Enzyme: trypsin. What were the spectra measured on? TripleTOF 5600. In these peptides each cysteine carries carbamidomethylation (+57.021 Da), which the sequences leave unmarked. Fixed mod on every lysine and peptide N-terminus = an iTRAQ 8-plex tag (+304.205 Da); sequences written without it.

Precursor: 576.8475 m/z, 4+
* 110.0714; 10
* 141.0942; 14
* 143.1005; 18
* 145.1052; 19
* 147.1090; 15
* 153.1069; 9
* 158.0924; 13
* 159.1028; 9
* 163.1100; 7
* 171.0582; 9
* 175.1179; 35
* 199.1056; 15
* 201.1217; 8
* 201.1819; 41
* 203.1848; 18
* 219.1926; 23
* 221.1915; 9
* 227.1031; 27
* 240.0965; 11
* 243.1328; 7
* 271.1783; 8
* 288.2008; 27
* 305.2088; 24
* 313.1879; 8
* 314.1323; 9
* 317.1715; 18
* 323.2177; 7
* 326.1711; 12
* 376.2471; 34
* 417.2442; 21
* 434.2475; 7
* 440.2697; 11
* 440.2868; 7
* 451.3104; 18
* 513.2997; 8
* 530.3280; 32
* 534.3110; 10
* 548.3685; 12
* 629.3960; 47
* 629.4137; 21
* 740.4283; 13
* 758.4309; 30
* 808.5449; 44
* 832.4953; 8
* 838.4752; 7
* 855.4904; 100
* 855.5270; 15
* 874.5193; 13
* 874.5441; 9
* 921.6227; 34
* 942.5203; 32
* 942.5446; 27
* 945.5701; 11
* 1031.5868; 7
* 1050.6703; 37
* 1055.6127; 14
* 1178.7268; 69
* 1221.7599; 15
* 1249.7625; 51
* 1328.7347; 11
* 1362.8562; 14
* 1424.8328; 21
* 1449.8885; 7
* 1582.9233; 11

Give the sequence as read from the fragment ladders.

Precursor m/z = 576.8475, charge = 4+, neutral mass = 2303.361 Da.

The y ladder begins at 19.018 (water plus a proton) and is read from the C-terminus:
y1 175.1179: +156.1001 = R
y2 288.2008: +113.0829 = L/I
y3 417.2442: +129.0434 = E
y4 530.3280: +113.0838 = L/I
y5 629.3960: +99.0680 = V
y6 758.4309: +129.0349 = E
y7 855.4904: +97.0595 = P
y8 942.5203: +87.0299 = S
y9 1055.6127: +113.0924 = L/I
What remains between the final y ion and the whole peptide (MH+)? 1248.76 = an unresolved gap

b series, N-terminal end first, starting from the mass of a proton (1.007):
b1 376.2471: +375.2398 = A with the terminal +304.21
b2 808.5449: +432.2978 = K(+304.21)
b3 921.6227: +113.0778 = L/I
b4 1050.6703: +129.0476 = E
b5 1178.7268: +128.0565 = Q
b6 1249.7625: +71.0357 = A
b7 1362.8562: +113.0937 = L/I
b8 1449.8885: +87.0323 = S

Calculated mass 2303.367 Da; matched peptide AKLEQALSPEVLELR. The steps do not tell L from I, so the letters chosen there are not shown by the ladders.

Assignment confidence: 99%
Annotation:
175.1179: y1
288.2008: y2
417.2442: y3
530.3280: y4
629.3960: y5
758.4309: y6
855.4904: y7
942.5203: y8
1055.6127: y9
376.2471: b1
808.5449: b2
921.6227: b3
1050.6703: b4
1178.7268: b5
1249.7625: b6
1362.8562: b7
1449.8885: b8
158.0924: y1-NH3
271.1783: y2-NH3
513.2997: y4-NH3
740.4283: y6-H2O
838.4752: y7-NH3
199.1056: internal PE-CO
201.1217: internal LS
227.1031: internal PE
243.1328: internal LE
313.1879: internal QAL
314.1323: internal SPE
326.1711: internal PEV
305.2088: whole tag